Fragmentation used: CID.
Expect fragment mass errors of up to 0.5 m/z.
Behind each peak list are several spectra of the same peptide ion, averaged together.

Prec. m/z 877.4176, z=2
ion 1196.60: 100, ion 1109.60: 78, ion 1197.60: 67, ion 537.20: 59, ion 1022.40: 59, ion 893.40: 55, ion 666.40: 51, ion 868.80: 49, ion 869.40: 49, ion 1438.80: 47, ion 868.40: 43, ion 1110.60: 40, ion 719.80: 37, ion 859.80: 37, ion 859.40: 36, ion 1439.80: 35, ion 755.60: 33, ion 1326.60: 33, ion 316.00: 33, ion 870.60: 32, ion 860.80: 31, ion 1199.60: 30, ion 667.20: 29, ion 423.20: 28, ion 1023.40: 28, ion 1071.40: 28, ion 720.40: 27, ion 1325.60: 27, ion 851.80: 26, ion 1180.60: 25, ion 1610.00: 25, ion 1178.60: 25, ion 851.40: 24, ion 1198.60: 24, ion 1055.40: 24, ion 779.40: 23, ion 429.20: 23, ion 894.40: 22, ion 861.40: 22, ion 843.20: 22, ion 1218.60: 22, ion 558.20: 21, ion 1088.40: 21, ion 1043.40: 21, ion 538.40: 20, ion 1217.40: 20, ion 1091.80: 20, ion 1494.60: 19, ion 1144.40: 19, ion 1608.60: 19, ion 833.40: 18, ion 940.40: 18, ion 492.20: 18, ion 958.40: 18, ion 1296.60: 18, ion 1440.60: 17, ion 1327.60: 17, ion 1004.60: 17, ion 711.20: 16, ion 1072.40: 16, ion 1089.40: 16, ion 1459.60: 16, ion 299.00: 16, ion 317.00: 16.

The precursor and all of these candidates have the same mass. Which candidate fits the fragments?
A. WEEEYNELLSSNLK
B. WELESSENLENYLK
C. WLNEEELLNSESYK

Result: B, WELESSENLENYLK.

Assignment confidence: 99%
Peak assignments: 423.20 y3, 537.20 y4, 666.40 y5, 779.40 y6, 893.40 y7, 1022.40 y8, 1109.60 y9, 1196.60 y10, 1325.60 y11, 1438.80 y12, 719.80 y12^2+, 316.00 b2, 429.20 b3, 558.20 b4, 861.40 b7, 1088.40 b9, 1217.40 b10, 1494.60 b12, 1178.60 y10-H2O, 843.20 b7-H2O, 958.40 b8-NH3, 1071.40 b9-NH3, 868.80 parent-H2O^2+, 869.40 parent-NH3^2+, 894.40 y7 isotope, 1023.40 y8 isotope, 1072.40 b9-NH3 isotope, 1089.40 b9 isotope, 1110.60 y9 isotope, 1197.60 y10 isotope, 1439.80 y12 isotope